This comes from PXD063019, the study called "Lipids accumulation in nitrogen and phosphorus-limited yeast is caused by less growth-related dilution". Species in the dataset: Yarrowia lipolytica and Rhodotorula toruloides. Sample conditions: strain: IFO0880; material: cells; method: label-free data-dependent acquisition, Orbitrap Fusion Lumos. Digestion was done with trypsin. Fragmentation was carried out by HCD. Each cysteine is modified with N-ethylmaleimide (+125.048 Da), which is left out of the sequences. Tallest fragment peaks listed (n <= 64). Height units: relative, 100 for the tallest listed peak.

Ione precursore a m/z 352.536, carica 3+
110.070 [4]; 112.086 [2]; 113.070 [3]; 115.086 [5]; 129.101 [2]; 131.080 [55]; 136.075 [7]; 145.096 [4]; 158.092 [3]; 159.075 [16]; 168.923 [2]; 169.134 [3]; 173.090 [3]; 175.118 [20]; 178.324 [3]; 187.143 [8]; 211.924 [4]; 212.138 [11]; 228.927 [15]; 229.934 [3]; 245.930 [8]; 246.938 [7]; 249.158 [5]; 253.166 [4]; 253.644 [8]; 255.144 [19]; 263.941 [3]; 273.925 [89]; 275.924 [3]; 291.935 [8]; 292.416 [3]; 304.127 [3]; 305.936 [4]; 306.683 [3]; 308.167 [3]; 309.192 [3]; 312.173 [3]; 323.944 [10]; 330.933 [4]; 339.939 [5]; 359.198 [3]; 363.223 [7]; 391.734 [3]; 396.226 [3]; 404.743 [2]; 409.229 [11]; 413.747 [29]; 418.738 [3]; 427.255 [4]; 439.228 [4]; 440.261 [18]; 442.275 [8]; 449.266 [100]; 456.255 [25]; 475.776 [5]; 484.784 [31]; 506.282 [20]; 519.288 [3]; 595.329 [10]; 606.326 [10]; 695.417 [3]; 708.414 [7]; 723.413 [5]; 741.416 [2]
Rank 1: SAATIRPPSR (confidence 99%)
Modifications: none | Elemental formula: C44H78N16O14 | Neutral mass: 1054.586 Da | Residues whose order the peaks leave open: P7-S9
Fragment ions: 449.266 [y8^2]; 131.080 [a2]; 484.784 [y9^2]; 413.747 [y7^2]; 456.255 [y4]; 175.118 [y1]; 440.261 [y8-18^2]; 159.075 [b2]; 595.329 [y5-17]; 442.275 [int. ATIR]; 363.223 [y6^2]; 708.414 [y6-17]; 475.776 [y9-18^2]; 439.228 [y4-17]; 145.096 [int. AT-28]; 158.092 [y1-17]; 306.683 [y5^2]; 173.090 [int. AT]; 404.743 [y7-18^2]; 112.086 [R-17 immonium]